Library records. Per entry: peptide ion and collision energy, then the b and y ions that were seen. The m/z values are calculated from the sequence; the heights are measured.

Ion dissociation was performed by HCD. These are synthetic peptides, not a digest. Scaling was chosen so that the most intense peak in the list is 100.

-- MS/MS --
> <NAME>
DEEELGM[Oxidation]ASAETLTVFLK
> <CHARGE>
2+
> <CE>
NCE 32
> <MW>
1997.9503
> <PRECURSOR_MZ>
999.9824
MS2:
peak_mz=147.11; intensity=39; assignment=y1
peak_mz=245.08; intensity=100; assignment=b2
peak_mz=260.20; intensity=16; assignment=y2
peak_mz=374.12; intensity=74; assignment=b3
peak_mz=407.27; intensity=74; assignment=y3
peak_mz=503.16; intensity=61; assignment=b4
peak_mz=506.33; intensity=23; assignment=y4
peak_mz=607.38; intensity=49; assignment=y5
peak_mz=673.27; intensity=22; assignment=b6
peak_mz=821.51; intensity=36; assignment=y7
peak_mz=950.56; intensity=27; assignment=y8
peak_mz=1021.59; intensity=49; assignment=y9
peak_mz=1108.62; intensity=63; assignment=y10
peak_mz=1179.66; intensity=61; assignment=y11
peak_mz=1326.70; intensity=32; assignment=y12
peak_mz=1383.72; intensity=78; assignment=y13
peak_mz=1496.80; intensity=19; assignment=y14

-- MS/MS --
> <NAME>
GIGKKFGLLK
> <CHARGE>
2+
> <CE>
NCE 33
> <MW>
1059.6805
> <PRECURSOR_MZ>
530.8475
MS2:
peak_mz=147.11; intensity=87; assignment=y1
peak_mz=171.11; intensity=27; assignment=b2
peak_mz=228.13; intensity=7; assignment=b3
peak_mz=260.20; intensity=36; assignment=y2
peak_mz=356.23; intensity=5; assignment=b4
peak_mz=373.28; intensity=4; assignment=y3
peak_mz=417.28; intensity=10; assignment=y7^2
peak_mz=430.30; intensity=16; assignment=y4
peak_mz=445.79; intensity=83; assignment=y8^2
peak_mz=457.79; intensity=3; assignment=b9^2
peak_mz=484.32; intensity=8; assignment=b5
peak_mz=502.34; intensity=15; assignment=y9^2
peak_mz=577.37; intensity=44; assignment=y5
peak_mz=631.39; intensity=36; assignment=b6
peak_mz=688.41; intensity=10; assignment=b7
peak_mz=705.47; intensity=68; assignment=y6
peak_mz=801.50; intensity=28; assignment=b8
peak_mz=833.56; intensity=10; assignment=y7
peak_mz=890.58; intensity=100; assignment=y8
peak_mz=914.58; intensity=30; assignment=b9

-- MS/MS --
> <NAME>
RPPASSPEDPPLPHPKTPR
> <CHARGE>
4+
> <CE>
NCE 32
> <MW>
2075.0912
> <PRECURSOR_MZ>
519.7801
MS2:
peak_mz=175.12; intensity=3; assignment=y1
peak_mz=254.16; intensity=2; assignment=b2
peak_mz=272.17; intensity=1; assignment=y2
peak_mz=298.66; intensity=2; assignment=b6^2
peak_mz=299.69; intensity=5; assignment=y5^2
peak_mz=347.19; intensity=6; assignment=b7^2
peak_mz=348.21; intensity=2; assignment=y9^3
peak_mz=368.22; intensity=2; assignment=y6^2
peak_mz=373.22; intensity=2; assignment=y3
peak_mz=380.56; intensity=18; assignment=y10^3
peak_mz=411.71; intensity=2; assignment=b8^2
peak_mz=416.74; intensity=13; assignment=y7^2
peak_mz=422.25; intensity=5; assignment=b4
peak_mz=473.29; intensity=3; assignment=y8^2
peak_mz=494.27; intensity=11; assignment=y13^3
peak_mz=501.31; intensity=1; assignment=y4
peak_mz=509.28; intensity=6; assignment=b5
peak_mz=521.81; intensity=27; assignment=y9^2
peak_mz=570.34; intensity=100; assignment=y10^2
peak_mz=596.32; intensity=39; assignment=b6
peak_mz=598.37; intensity=15; assignment=y5
peak_mz=627.85; intensity=6; assignment=y11^2
peak_mz=692.37; intensity=3; assignment=y12^2
peak_mz=735.43; intensity=1; assignment=y6
peak_mz=740.90; intensity=3; assignment=y13^2
peak_mz=822.41; intensity=5; assignment=b8
peak_mz=832.48; intensity=16; assignment=y7
peak_mz=937.44; intensity=13; assignment=b9
peak_mz=1042.62; intensity=3; assignment=y9

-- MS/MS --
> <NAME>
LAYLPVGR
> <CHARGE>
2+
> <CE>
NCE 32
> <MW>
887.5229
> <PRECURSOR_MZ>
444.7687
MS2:
peak_mz=175.12; intensity=6; assignment=y1
peak_mz=185.13; intensity=23; assignment=b2
peak_mz=214.63; intensity=14; assignment=y4^2
peak_mz=232.14; intensity=3; assignment=y2
peak_mz=271.18; intensity=3; assignment=y5^2
peak_mz=331.21; intensity=3; assignment=y3
peak_mz=348.19; intensity=18; assignment=b3
peak_mz=428.26; intensity=100; assignment=y4
peak_mz=541.35; intensity=23; assignment=y5
peak_mz=704.41; intensity=50; assignment=y6
peak_mz=775.45; intensity=19; assignment=y7

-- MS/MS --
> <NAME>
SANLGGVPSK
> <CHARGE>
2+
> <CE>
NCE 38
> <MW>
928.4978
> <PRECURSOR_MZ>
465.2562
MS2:
peak_mz=147.11; intensity=15; assignment=y1
peak_mz=159.08; intensity=19; assignment=b2
peak_mz=234.14; intensity=20; assignment=y2
peak_mz=273.12; intensity=11; assignment=b3
peak_mz=331.20; intensity=100; assignment=y3
peak_mz=430.27; intensity=3; assignment=y4
peak_mz=487.29; intensity=4; assignment=y5
peak_mz=544.31; intensity=24; assignment=y6
peak_mz=657.39; intensity=5; assignment=y7
peak_mz=771.44; intensity=3; assignment=y8

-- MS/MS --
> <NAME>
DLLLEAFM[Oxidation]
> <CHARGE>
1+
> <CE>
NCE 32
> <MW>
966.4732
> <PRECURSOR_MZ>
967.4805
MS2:
peak_mz=166.05; intensity=74; assignment=y1
peak_mz=229.12; intensity=76; assignment=b2
peak_mz=313.12; intensity=81; assignment=y2
peak_mz=342.20; intensity=100; assignment=b3
peak_mz=384.16; intensity=20; assignment=y3
peak_mz=455.29; intensity=29; assignment=b4
peak_mz=584.33; intensity=15; assignment=b5
peak_mz=626.29; intensity=6; assignment=y5
peak_mz=655.37; intensity=11; assignment=b6

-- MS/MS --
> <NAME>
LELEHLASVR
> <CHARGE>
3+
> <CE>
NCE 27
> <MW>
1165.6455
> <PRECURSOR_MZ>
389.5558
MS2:
peak_mz=175.12; intensity=11; assignment=y1
peak_mz=243.13; intensity=31; assignment=b2
peak_mz=274.19; intensity=3; assignment=y2
peak_mz=311.66; intensity=2; assignment=b5^2
peak_mz=341.70; intensity=100; assignment=y6^2
peak_mz=361.22; intensity=20; assignment=y3
peak_mz=406.22; intensity=22; assignment=y7^2
peak_mz=432.26; intensity=76; assignment=y4
peak_mz=462.77; intensity=61; assignment=y8^2
peak_mz=527.29; intensity=54; assignment=y9^2
peak_mz=545.34; intensity=65; assignment=y5
peak_mz=622.32; intensity=7; assignment=b5
peak_mz=682.40; intensity=32; assignment=y6
peak_mz=811.44; intensity=14; assignment=y7

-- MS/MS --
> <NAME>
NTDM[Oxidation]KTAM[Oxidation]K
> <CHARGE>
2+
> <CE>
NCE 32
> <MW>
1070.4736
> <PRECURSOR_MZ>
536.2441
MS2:
peak_mz=147.11; intensity=72; assignment=y1
peak_mz=216.10; intensity=94; assignment=b2
peak_mz=294.15; intensity=37; assignment=y2
peak_mz=331.12; intensity=15; assignment=b3
peak_mz=365.19; intensity=32; assignment=y3
peak_mz=371.19; intensity=41; assignment=y6^2
peak_mz=428.70; intensity=45; assignment=y7^2
peak_mz=466.23; intensity=60; assignment=y4
peak_mz=478.16; intensity=8; assignment=b4
peak_mz=479.22; intensity=100; assignment=y8^2
peak_mz=594.33; intensity=34; assignment=y5
peak_mz=606.26; intensity=4; assignment=b5
peak_mz=707.30; intensity=7; assignment=b6
peak_mz=741.36; intensity=27; assignment=y6
peak_mz=778.34; intensity=8; assignment=b7
peak_mz=856.39; intensity=59; assignment=y7
peak_mz=925.38; intensity=5; assignment=b8
peak_mz=957.44; intensity=6; assignment=y8

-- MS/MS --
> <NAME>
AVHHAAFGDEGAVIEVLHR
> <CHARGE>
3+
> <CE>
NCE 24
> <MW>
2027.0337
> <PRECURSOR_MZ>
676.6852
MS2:
peak_mz=175.12; intensity=18; assignment=y1
peak_mz=308.17; intensity=24; assignment=b3
peak_mz=312.18; intensity=24; assignment=y2
peak_mz=383.73; intensity=29; assignment=y6^2
peak_mz=425.26; intensity=18; assignment=y3
peak_mz=433.27; intensity=18; assignment=y7^2
peak_mz=445.23; intensity=12; assignment=b4
peak_mz=453.71; intensity=12; assignment=b9^2
peak_mz=497.30; intensity=12; assignment=y9^2
peak_mz=516.27; intensity=12; assignment=b5
peak_mz=518.24; intensity=12; assignment=b10^2
peak_mz=524.33; intensity=24; assignment=y4
peak_mz=546.75; intensity=59; assignment=b11^2
peak_mz=582.27; intensity=100; assignment=b12^2
peak_mz=587.30; intensity=12; assignment=b6
peak_mz=631.80; intensity=59; assignment=b13^2
peak_mz=653.37; intensity=65; assignment=y5
peak_mz=688.34; intensity=12; assignment=b14^2
peak_mz=734.37; intensity=6; assignment=b7
peak_mz=752.86; intensity=24; assignment=b15^2
peak_mz=756.89; intensity=18; assignment=y14^2
peak_mz=766.46; intensity=88; assignment=y6
peak_mz=792.41; intensity=29; assignment=y15^2
peak_mz=802.40; intensity=18; assignment=b16^2
peak_mz=858.94; intensity=6; assignment=b17^2
peak_mz=860.94; intensity=47; assignment=y16^2
peak_mz=865.53; intensity=29; assignment=y7
peak_mz=906.42; intensity=12; assignment=b9
peak_mz=927.47; intensity=12; assignment=b18^2
peak_mz=936.56; intensity=6; assignment=y8
peak_mz=993.58; intensity=6; assignment=y9
peak_mz=1035.46; intensity=6; assignment=b10
peak_mz=1163.52; intensity=35; assignment=b12
peak_mz=1262.59; intensity=18; assignment=b13

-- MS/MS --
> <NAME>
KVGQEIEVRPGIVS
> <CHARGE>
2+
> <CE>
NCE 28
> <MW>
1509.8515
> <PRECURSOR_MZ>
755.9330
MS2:
peak_mz=205.12; intensity=4; assignment=y2
peak_mz=228.17; intensity=22; assignment=b2
peak_mz=285.19; intensity=7; assignment=b3
peak_mz=413.25; intensity=7; assignment=b4
peak_mz=472.28; intensity=17; assignment=y5
peak_mz=520.30; intensity=2; assignment=b9^2
peak_mz=542.29; intensity=12; assignment=b5
peak_mz=628.38; intensity=27; assignment=y6
peak_mz=653.88; intensity=29; assignment=b12^2
peak_mz=655.38; intensity=13; assignment=b6
peak_mz=691.89; intensity=6; assignment=y13^2
peak_mz=703.41; intensity=60; assignment=b13^2
peak_mz=727.45; intensity=39; assignment=y7
peak_mz=784.42; intensity=15; assignment=b7
peak_mz=856.49; intensity=45; assignment=y8
peak_mz=883.49; intensity=10; assignment=b8
peak_mz=969.57; intensity=47; assignment=y9
peak_mz=1039.59; intensity=15; assignment=b9
peak_mz=1098.62; intensity=46; assignment=y10
peak_mz=1226.67; intensity=10; assignment=y11
peak_mz=1283.70; intensity=100; assignment=y12
peak_mz=1382.76; intensity=27; assignment=y13

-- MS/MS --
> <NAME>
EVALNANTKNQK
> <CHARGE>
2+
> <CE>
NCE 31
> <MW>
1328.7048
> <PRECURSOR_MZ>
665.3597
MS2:
peak_mz=147.11; intensity=23; assignment=y1
peak_mz=229.12; intensity=52; assignment=b2
peak_mz=275.17; intensity=7; assignment=y2
peak_mz=300.16; intensity=82; assignment=b3
peak_mz=389.21; intensity=23; assignment=y3
peak_mz=413.24; intensity=13; assignment=b4
peak_mz=459.24; intensity=21; assignment=y8^2
peak_mz=515.79; intensity=39; assignment=y9^2
peak_mz=517.31; intensity=15; assignment=y4
peak_mz=551.30; intensity=90; assignment=y10^2
peak_mz=598.32; intensity=6; assignment=b6
peak_mz=600.84; intensity=14; assignment=y11^2
peak_mz=618.36; intensity=17; assignment=y5
peak_mz=732.40; intensity=37; assignment=y6
peak_mz=803.44; intensity=52; assignment=y7
peak_mz=917.48; intensity=100; assignment=y8
peak_mz=1030.56; intensity=34; assignment=y9
peak_mz=1101.60; intensity=39; assignment=y10

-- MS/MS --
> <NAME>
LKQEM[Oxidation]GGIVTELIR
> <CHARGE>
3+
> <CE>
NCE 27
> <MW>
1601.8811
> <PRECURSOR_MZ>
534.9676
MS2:
peak_mz=175.12; intensity=6; assignment=y1
peak_mz=242.19; intensity=4; assignment=b2
peak_mz=288.20; intensity=7; assignment=y2
peak_mz=316.19; intensity=13; assignment=y5^2
peak_mz=365.73; intensity=12; assignment=y6^2
peak_mz=370.24; intensity=1; assignment=b3
peak_mz=380.69; intensity=7; assignment=b7^2
peak_mz=401.29; intensity=21; assignment=y3
peak_mz=437.23; intensity=8; assignment=b8^2
peak_mz=486.76; intensity=4; assignment=b9^2
peak_mz=499.29; intensity=2; assignment=b4
peak_mz=530.33; intensity=34; assignment=y4
peak_mz=537.29; intensity=5; assignment=b10^2
peak_mz=631.38; intensity=100; assignment=y5
peak_mz=646.32; intensity=2; assignment=b5
peak_mz=703.34; intensity=1; assignment=b6
peak_mz=730.45; intensity=41; assignment=y6
peak_mz=745.41; intensity=4; assignment=y13^2
peak_mz=760.37; intensity=21; assignment=b7
peak_mz=843.53; intensity=3; assignment=y7
peak_mz=873.45; intensity=36; assignment=b8
peak_mz=972.52; intensity=6; assignment=b9